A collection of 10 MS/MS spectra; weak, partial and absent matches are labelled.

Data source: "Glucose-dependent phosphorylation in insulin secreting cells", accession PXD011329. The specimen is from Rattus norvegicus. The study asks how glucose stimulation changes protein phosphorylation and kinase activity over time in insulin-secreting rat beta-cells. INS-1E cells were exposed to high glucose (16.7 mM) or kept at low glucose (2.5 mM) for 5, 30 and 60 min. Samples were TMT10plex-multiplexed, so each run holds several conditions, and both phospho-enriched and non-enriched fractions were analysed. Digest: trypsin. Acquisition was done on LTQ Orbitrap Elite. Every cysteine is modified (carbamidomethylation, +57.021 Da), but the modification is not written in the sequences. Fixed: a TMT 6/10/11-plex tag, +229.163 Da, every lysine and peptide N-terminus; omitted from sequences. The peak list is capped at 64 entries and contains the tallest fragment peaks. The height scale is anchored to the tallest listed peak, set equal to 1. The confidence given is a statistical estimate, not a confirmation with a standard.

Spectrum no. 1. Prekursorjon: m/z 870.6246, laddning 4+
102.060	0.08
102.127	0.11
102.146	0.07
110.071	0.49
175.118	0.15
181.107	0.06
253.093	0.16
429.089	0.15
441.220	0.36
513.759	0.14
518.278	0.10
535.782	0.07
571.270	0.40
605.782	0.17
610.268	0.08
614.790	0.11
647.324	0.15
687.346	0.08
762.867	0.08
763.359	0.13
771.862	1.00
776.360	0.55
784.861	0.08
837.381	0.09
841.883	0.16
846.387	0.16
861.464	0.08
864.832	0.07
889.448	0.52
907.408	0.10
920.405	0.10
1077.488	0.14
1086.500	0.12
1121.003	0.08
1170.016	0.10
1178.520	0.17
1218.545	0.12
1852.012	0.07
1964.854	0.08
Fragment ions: 175.118 is y1+ +R, 441.220 is y3+ +HE, 1218.545 is y10+, 771.862 is y13++ +PAR, 518.278 is b4+, 647.324 is b5+ +E, 776.360 is b6+ +E, 889.448 is b7+ +L, 513.759 is b8++ +H, 571.270 is b9++ +D, 614.790 is b10++ +S, 784.861 is b13++ +PQD, 762.867 is y13-H2O++, 763.359 is y13-NH3++, 907.408 is y16-H3PO4++, 1077.488 is y19-H3PO4++, 1121.003 is y20-H3PO4++, 1178.520 is y21-H3PO4++, 605.782 is b10-H2O++, 920.405 is b16-H3PO4++, 253.093 is internal-HD, 110.071 is immonium H
Putative IDs:
#1 GGSSEELHDSPQDS[Phospho]SDPARPGNEHQDHER 45%
#2 GGSSEELHDSPQDSS[Phospho]DPARPGNEHQDHER 30%
#3 GGSSEELHDS[Phospho]PQDSSDPARPGNEHQDHER 10%
Positional isomers that this scan does not fully resolve.

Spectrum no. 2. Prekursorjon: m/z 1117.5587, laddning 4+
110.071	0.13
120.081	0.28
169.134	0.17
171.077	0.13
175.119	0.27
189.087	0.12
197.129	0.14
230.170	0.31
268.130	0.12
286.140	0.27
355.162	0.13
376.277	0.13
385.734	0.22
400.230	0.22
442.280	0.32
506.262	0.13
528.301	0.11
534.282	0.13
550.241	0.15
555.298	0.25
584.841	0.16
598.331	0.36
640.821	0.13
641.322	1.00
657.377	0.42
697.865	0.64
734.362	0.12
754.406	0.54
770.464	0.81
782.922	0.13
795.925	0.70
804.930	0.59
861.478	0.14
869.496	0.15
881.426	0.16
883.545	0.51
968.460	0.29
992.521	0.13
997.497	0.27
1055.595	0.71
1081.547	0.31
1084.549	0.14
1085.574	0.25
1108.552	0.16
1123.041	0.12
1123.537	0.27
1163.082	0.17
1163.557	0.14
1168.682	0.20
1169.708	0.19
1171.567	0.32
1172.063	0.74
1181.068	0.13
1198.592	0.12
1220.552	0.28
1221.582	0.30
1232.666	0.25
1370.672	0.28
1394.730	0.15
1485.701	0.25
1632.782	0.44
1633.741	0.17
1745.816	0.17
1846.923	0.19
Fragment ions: 175.119 is y1+ +R, 400.230 is y3+ +PQ, 598.331 is y5+ +PT, 1220.552 is y21++, 657.377 is b4+, 770.464 is b5+ +I, 883.545 is b6+ +I, 1055.595 is b8+ +GD, 1168.682 is b9+ +I, 1123.041 is y20-H3PO4++, 1171.567 is y21-H3PO4++, 286.140 is internal-IGD, 506.262 is internal-PPPVD, 110.071 is immonium H, 230.170 is tag ion, 1123.537 is y20-H3PO4++ isotope, 1172.063 is y21-H3PO4++ isotope
Putative IDs:
#1 EALNIIGDISTSTVSTPVPPPVDDTWLQNTSSHS[Phospho]PTPQR 50%
#2 EALNIIGDISTSTVSTPVPPPVDDTWLQNTS[Phospho]SHSPTPQR 15%
#3 EALNIIGDISTSTVSTPVPPPVDDTWLQNTSS[Phospho]HSPTPQR 15%
#4 anything else 20%
Positional isomers that this scan does not fully resolve.

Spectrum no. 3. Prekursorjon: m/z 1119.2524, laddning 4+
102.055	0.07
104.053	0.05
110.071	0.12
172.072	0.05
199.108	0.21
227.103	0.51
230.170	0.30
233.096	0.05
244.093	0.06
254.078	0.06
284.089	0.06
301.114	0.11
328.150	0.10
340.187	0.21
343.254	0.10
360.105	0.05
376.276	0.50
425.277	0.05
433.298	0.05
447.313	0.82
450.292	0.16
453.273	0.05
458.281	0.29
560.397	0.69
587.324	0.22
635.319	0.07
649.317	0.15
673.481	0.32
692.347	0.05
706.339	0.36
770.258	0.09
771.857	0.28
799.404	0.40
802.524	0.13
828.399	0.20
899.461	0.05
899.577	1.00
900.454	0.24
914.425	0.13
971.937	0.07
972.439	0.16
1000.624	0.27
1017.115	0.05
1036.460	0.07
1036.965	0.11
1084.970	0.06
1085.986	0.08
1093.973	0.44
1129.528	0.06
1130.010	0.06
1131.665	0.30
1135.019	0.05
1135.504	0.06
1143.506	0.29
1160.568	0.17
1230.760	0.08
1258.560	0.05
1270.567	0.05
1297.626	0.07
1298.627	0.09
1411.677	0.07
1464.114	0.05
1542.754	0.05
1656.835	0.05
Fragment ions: 376.276 is y1+ +K, 447.313 is y2+ +A, 560.397 is y3+ +L, 673.481 is y4+ +I, 802.524 is y5+ +E, 899.577 is y6+ +P, 450.292 is y6++, 1000.624 is y7+ +T, 1131.665 is y8+ +M, 343.254 is b1+ +I, 458.281 is b2+ +D, 587.324 is b3+ +E, 799.404 is b5+ +PD, 900.454 is b6+ +T, 1160.568 is b8+ +PY, 1297.626 is b9+ +H, 649.317 is b9++, 1411.677 is b10+ +N, 706.339 is b10++, 771.857 is b11++ +M, 828.399 is b12++ +I, 914.425 is b14++ +GD, 971.937 is b15++ +D, 1036.460 is b16++ +E, 1093.973 is b17++ +D, 1143.506 is b18++ +V, 1085.986 is y17-H2O++, 1084.970 is b17-H2O++, 172.072 is internal-GN, 199.108 is internal-TP, 227.103 is internal-EP, 233.096 is internal-MT, 244.093 is internal-NE, 301.114 is internal-EGN, 328.150 is internal-TPE, 340.187 is internal-PEI, 360.105 is internal-DDE, 453.273 is internal-PEIL, 102.055 is immonium E, 104.053 is immonium M, 110.071 is immonium H, 230.170 is tag ion, 972.439 is b15++ isotope, 1036.965 is b16++ isotope, 1298.627 is b9+ isotope
Putative IDs:
#1 IDEPDTPYHNMIGDDEDVCSDS[Phospho]EGNEVMTPEILAK 55%
#2 IDEPDTPYHNMIGDDEDVCS[Phospho]DSEGNEVMTPEILAK 45%
Positional isomers that this scan does not fully resolve.

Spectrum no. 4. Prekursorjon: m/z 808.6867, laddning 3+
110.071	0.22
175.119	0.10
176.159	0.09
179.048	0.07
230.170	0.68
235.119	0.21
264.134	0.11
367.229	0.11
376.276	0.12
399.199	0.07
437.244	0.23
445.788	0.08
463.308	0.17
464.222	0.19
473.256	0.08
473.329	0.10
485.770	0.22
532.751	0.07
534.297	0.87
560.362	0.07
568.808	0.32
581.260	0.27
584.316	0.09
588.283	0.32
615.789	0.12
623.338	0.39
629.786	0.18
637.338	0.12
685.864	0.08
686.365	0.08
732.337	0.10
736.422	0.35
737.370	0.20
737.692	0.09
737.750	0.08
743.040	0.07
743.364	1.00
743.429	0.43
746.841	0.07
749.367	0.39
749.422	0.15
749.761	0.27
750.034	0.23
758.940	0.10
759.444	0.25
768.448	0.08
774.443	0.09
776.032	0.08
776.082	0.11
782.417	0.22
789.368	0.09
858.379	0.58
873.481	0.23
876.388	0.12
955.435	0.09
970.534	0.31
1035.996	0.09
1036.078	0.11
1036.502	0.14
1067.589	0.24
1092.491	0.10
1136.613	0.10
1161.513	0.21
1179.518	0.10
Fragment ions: 376.276 is y1+ +K, 463.308 is y2+ +S, 623.338 is y3+ +C, 736.422 is y4+ +L, 873.481 is y5+ +H, 437.244 is y5++, 970.534 is y6+ +P, 485.770 is y6++, 1067.589 is y7+ +P, 534.297 is y7++, 473.256 is b3+ +GGE, 588.283 is b4+ +D, 732.337 is b6+ +GS, 1136.613 is y8-H3PO4+, 568.808 is y8-H3PO4++, 637.338 is y9-H3PO4++, 685.864 is y10-H3PO4++, 858.379 is b8-H3PO4+, 955.435 is b9-H3PO4+, 1092.491 is b10-H3PO4+, 776.032 is parent-H3PO4+++, 235.119 is internal-PH, 110.071 is immonium H, 230.170 is tag ion, 686.365 is y10-H3PO4++ isotope
Putative IDs:
#1 GGEDGSGS[Phospho]PHS[Phospho]PPHLCSK 99%
Mods: phosphorylation on S8 and phosphorylation on S11
Elemental formula: C89[13C]8H154N26[15N]2O38P2S
Share of listed intensity explained: 49%
Bond coverage: 10 of 17

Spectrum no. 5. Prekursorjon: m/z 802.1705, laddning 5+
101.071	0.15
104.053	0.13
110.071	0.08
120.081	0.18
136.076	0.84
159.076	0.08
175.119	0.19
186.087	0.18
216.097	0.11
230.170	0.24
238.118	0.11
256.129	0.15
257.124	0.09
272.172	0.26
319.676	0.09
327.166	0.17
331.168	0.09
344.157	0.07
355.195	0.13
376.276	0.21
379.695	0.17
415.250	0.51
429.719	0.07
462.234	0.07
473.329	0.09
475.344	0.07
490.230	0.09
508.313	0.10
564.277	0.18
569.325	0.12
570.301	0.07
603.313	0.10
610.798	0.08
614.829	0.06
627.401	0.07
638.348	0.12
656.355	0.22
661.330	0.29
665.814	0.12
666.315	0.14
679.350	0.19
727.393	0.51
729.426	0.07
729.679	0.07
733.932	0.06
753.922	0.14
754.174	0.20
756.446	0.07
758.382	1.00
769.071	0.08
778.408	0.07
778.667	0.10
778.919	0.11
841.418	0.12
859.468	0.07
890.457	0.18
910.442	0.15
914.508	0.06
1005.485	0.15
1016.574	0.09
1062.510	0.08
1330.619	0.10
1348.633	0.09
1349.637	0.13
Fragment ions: 175.119 is y1+ +R, 564.277 is y4+ +PYE, 661.330 is y5+ +P, 331.168 is y5++, 758.382 is y6+ +P, 379.695 is y6++, 415.250 is b2+ +GQ, 569.325 is b4+ +PG, 656.355 is b5+ +S, 727.393 is b6+ +A, 890.457 is b7+ +Y, 1005.485 is b8+ +D, 1062.510 is b9+ +G, 1348.633 is b12+ +TGQ, 841.418 is y7-H3PO4+, 638.348 is b5-H2O+, 1330.619 is b12-H2O+, 159.076 is internal-SA, 186.087 is internal-GQ, 216.097 is internal-SQ, 238.118 is internal-PSA-H2O, 256.129 is internal-PSA, 257.124 is internal-QGA, 327.166 is internal-PSAA, 344.157 is internal-GTGQ, 490.230 is internal-PSAAY, 603.313 is internal-PSAAYL, 101.071 is immonium Q, 104.053 is immonium M, 136.076 is immonium Y, 230.170 is tag ion, 1349.637 is b12+ isotope
Putative IDs:
#1 GQPGSAYDGTGQPSAAYLSMSQGAVANANST[Phospho]PPPYER 75%
#2 GQPGSAYDGTGQPSAAYLSMSQGAVANANS[Phospho]TPPPYER 5%
#3 anything else 20%
Positional isomers that this scan does not fully resolve.

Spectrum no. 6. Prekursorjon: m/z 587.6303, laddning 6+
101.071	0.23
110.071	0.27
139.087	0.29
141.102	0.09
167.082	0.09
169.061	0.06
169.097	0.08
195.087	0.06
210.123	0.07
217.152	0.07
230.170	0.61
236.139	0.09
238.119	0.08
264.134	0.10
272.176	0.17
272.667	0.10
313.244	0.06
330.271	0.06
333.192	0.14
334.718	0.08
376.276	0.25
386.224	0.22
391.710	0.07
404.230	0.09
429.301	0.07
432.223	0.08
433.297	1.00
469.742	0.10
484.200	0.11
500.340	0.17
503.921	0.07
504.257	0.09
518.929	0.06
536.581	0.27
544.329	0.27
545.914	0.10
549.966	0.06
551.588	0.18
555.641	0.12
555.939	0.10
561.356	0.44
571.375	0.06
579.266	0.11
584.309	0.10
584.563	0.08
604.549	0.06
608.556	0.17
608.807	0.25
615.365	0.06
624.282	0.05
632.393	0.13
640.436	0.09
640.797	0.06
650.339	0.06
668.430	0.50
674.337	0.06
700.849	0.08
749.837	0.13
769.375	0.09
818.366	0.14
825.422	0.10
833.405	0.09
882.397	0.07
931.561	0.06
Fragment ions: 376.276 is y1+ +K, 433.297 is y2+ +G, 217.152 is y2++, 561.356 is y3+ +Q, 632.393 is y4+ +A, 484.200 is b2+ +SS[Phospho], 624.282 is b9++, 749.837 is b12++ +GHG, 818.366 is b13++ +H, 545.914 is b13+++, 882.397 is b14++ +Q, 544.329 is y3-NH3+, 272.667 is y3-NH3++, 615.365 is y4-NH3+, 386.224 is b2-H3PO4+, 700.849 is b12-H3PO4++, 769.375 is b13-H3PO4++, 833.405 is b14-H3PO4++, 500.340 is internal-AAK, 571.375 is internal-AAAK, 668.430 is internal-PAAAK, 101.071 is immonium Q, 110.071 is immonium H, 230.170 is tag ion
Putative IDs:
#1 SS[Phospho]PSNRPPDGHGHQPAAAKPPS[Phospho]PAQGK 70%
#2 S[Phospho]SPSNRPPDGHGHQPAAAKPPS[Phospho]PAQGK 15%
#3 SSPS[Phospho]NRPPDGHGHQPAAAKPPS[Phospho]PAQGK 5%
Positional isomers that this scan does not fully resolve.

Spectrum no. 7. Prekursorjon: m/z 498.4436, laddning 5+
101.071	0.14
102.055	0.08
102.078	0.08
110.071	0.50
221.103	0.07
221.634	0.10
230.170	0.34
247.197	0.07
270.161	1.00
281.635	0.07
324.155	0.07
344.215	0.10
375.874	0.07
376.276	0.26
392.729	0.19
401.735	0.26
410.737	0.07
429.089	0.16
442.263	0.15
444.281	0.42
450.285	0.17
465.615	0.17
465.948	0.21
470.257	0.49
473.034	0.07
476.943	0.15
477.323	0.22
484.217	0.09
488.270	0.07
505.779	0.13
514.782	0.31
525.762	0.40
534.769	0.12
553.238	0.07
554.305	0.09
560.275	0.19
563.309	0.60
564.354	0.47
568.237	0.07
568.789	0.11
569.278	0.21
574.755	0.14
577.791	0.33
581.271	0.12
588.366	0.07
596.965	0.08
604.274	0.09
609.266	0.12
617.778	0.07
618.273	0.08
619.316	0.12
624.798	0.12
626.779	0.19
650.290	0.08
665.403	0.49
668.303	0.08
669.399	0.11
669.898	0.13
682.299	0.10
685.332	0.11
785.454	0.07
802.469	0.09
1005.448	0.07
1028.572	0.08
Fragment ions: 376.276 is y1+ +K, 477.323 is y2+ +T, 564.354 is y3+ +S, 665.403 is y4+ +T, 802.469 is y5+ +H, 401.735 is y5++, 1028.572 is y7+ +PE, 514.782 is y7++, 563.309 is y8++ +P, 375.874 is y8+++, 344.215 is b2+ +GG, 568.237 is b4+ +GS[Phospho], 574.755 is b9++, 618.273 is b10++ +S, 682.299 is b11++ +Q, 392.729 is y5-H2O++, 505.779 is y7-H2O++, 554.305 is y8-H2O++, 470.257 is b4-H3PO4+, 410.737 is b7-H3PO4++, 525.762 is b9-H3PO4++, 569.278 is b10-H3PO4++, 609.266 is b10-H2O++, 324.155 is internal-PPE, 484.217 is internal-PRDD, 581.271 is internal-PPRDD, 668.303 is internal-PPRDDS, 101.071 is immonium Q, 102.055 is immonium E, 110.071 is immonium H, 230.170 is tag ion
Putative IDs:
#1 GGGS[Phospho]PPRDDSQPPEHTSTK 99%
Mods: phosphorylation on S4
Elemental formula: C95[13C]8H165N28[15N]2O39P
Share of listed intensity explained: 56%
Bond coverage: 11 of 18

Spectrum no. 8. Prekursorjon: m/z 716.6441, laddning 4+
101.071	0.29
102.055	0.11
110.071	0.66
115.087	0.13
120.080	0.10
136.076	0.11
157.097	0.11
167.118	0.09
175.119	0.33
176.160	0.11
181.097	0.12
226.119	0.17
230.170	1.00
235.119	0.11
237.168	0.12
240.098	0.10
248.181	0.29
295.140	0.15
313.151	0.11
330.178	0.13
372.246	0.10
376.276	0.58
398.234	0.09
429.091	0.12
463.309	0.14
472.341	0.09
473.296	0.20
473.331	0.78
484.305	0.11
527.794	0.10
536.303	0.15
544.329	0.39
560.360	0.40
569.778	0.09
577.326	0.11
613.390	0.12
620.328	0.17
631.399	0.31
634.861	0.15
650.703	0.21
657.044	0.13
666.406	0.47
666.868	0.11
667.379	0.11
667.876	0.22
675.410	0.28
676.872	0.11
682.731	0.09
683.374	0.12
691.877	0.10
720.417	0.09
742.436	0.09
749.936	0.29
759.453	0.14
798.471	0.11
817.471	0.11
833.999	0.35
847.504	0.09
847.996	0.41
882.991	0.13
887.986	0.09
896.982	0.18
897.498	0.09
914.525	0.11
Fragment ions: 376.276 is y1+ +K, 473.331 is y2+ +P, 237.168 is y2++, 560.360 is y3+ +S, 631.399 is y4+ +A, 759.453 is y5+ +Q, 536.303 is y8++ +PSQ, 372.246 is b2+ +AA, 473.296 is b3+ +T, 544.329 is b4+ +A, 742.436 is b6+ +PT, 914.525 is b8+ +AT, 896.982 is b14++, 613.390 is y4-H2O+, 527.794 is y8-NH3++, 577.326 is y9-NH3++, 847.504 is y12-H3PO4++, 749.936 is b12-H3PO4++, 798.471 is b13-H3PO4++, 847.996 is b14-H3PO4++, 887.986 is b14-H2O++, 295.140 is internal-PSQ-H2O, 313.151 is internal-PSQ, 101.071 is immonium Q, 230.170 is tag ion
Putative IDs:
#1 AATAPTATASKS[Phospho]PVPSQQASPK 75%
#2 AATAPTATAS[Phospho]KSPVPSQQASPK 10%
#3 AATAPT[Phospho]ATASKSPVPSQQASPK 10%
Positional isomers that this scan does not fully resolve.

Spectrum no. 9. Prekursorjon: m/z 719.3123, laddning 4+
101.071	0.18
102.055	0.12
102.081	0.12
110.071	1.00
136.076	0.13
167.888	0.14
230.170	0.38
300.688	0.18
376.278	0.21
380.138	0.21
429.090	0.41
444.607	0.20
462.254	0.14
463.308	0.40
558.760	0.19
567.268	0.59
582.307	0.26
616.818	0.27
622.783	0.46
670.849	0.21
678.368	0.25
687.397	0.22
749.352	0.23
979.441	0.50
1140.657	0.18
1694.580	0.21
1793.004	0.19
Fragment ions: 376.278 is y1+ +K, 463.308 is y2+ +S, 300.688 is y3++ +H, 687.397 is y4+ +S, 749.352 is b5+, 979.441 is b7+ +TE, 558.760 is b8++ +H, 622.783 is b9++ +Q, 101.071 is immonium Q, 102.055 is immonium E, 110.071 is immonium H, 230.170 is tag ion
Putative IDs:
#1 DSSTETEHQPSS[Phospho]PGSSS[Phospho]PSHSK 25%
#2 DSSTETEHQPSS[Phospho]PGS[Phospho]SSPSHSK 15%
#3 DSSTETEHQPSS[Phospho]PGSS[Phospho]SPSHSK 10%
#4 DSSTETEHQPSSPGSS[Phospho]S[Phospho]PSHSK 10%
#5 anything else 40%
Positional isomers that this scan does not fully resolve.

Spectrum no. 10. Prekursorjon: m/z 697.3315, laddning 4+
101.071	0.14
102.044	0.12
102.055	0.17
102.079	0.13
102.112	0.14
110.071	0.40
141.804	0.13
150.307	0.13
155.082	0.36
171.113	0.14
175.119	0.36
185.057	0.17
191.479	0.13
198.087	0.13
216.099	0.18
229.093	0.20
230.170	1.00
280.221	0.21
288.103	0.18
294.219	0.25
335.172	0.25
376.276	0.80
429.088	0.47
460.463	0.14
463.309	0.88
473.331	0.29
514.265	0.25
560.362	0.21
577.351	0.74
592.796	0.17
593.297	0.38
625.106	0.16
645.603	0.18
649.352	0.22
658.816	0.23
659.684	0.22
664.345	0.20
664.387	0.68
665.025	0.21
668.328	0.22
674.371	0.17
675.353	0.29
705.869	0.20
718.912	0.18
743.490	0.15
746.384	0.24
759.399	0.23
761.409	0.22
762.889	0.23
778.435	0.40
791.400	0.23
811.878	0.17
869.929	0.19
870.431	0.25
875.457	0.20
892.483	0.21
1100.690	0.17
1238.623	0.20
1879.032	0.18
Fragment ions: 376.276 is y1+ +K, 463.309 is y2+ +S, 577.351 is y3+ +N, 664.387 is y4+ +S, 778.435 is y5+ +N, 892.483 is y6+ +N, 294.219 is b1++ +K, 811.878 is b12++, 761.409 is y5-NH3+, 875.457 is y6-NH3+, 593.297 is b7-H2O++, 658.816 is b8-H2O++, 705.869 is b10-H3PO4++, 762.889 is b12-H3PO4++, 791.400 is b13-H3PO4++, 229.093 is internal-GGN, 230.170 is tag ion
Putative IDs:
#1 KM[Oxidation]SGGS[Phospho]TMSSGGGNTNNSNSK 30%
#2 KMS[Phospho]GGSTM[Oxidation]SSGGGNTNNSNSK 20%
#3 KM[Oxidation]SGGSTMS[Phospho]SGGGNTNNSNSK 15%
#4 KM[Oxidation]S[Phospho]GGSTMSSGGGNTNNSNSK 15%
#5 anything else 20%
Positional isomers that this scan does not fully resolve.